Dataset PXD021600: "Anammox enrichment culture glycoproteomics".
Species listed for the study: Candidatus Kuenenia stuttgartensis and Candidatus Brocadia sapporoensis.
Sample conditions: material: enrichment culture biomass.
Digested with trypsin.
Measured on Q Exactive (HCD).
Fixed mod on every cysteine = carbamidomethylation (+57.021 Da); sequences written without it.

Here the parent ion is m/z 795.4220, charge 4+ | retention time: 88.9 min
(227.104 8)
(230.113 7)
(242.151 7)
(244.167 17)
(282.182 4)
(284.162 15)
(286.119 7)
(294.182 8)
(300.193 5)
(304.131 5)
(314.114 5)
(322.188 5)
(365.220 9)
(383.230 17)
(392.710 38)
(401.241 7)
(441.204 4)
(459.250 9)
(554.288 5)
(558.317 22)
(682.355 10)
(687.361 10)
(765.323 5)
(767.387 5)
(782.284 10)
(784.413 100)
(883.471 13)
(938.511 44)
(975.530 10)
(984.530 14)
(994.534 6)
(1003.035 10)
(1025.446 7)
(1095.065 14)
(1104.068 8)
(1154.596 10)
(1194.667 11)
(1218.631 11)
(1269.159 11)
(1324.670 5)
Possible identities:
* VISTIQTGATW[Oxidation]EPLGREEPLTVPEVHFR [high, 90%]
Matched intensity: 78%
Cleavages seen: 15 of 27
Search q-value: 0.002
Precursor neutral mass: 3177.659 Da
Fragment assignments: 322.188 [y2]; 459.250 [y3]; 558.317 [y4]; 687.361 [y5]; 784.413 [y6]; 392.710 [y6(2+)]; 984.530 [y8]; 1194.667 [y10]; 938.511 [y16(2+)]; 1003.035 [y17(2+)]; 1104.068 [y18(2+)]; 1154.596 [y19(2+)]; 1218.631 [y21(2+)]; 1269.159 [y22(2+)]; 300.193 [b3]; 401.241 [b4]; 767.387 [y6-NH3]; 1095.065 [y18-H2O(2+)]; 1324.670 [y23-NH3(2+)]; 282.182 [b3-H2O]; 383.230 [b4-H2O]; 227.104 [int(EP)]; 230.113 [int(QT)]; 242.151 [int(IQ)]; 286.119 [int(TW[Oxidation]-H2O)]; 304.131 [int(TW[Oxidation])]; 682.355 [int(PLGREE)]